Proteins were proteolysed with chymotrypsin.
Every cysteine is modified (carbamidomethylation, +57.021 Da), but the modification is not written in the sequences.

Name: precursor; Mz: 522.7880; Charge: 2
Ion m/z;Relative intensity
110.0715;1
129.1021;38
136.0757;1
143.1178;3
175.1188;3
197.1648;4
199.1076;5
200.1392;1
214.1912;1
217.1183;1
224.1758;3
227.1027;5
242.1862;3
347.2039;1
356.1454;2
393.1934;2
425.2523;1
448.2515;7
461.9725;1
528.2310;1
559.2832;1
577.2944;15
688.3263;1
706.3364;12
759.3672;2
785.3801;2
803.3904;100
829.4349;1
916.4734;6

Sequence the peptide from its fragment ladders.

At charge 2+, a precursor m/z of 522.7880 gives a neutral mass of 1043.561 Da.

y ions read from the C-terminal end; the starting point is water plus a proton (19.018):
y1 175.1188: +156.1010 = R
y3 347.2039: +172.0851 = maybe A + T; order not shown
y4 448.2515: +101.0476 = T
y5 577.2944: +129.0429 = E
y6 706.3364: +129.0420 = E
y7 803.3904: +97.0540 = P
y8 916.4734: +113.0830 = L/I
From the last y ion to the intact peptide (MH+): 128.10 = K

These steps get as far as KLPEET[gap 172.0851]R, leaving the gaps open. Mass does not tell L from I, so L stands for either.

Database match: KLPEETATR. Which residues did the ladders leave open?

Gap 172.0851 -> AT (172.085)
The whole peptide comes to 1043.561 Da, against 1043.561 measured.

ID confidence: firm, 99%
What each peak is:
175.1188 y1
199.1076 PE-CO internal
214.1912 a2
224.1758 b2-H2O
227.1027 PE internal
242.1862 b2
347.2039 y3
356.1454 PEE internal
393.1934 y7-H2O(2+)
448.2515 y4
528.2310 PEETA internal
559.2832 y5-H2O
577.2944 y5
688.3263 y6-H2O
706.3364 y6
785.3801 y7-H2O
803.3904 y7
916.4734 y8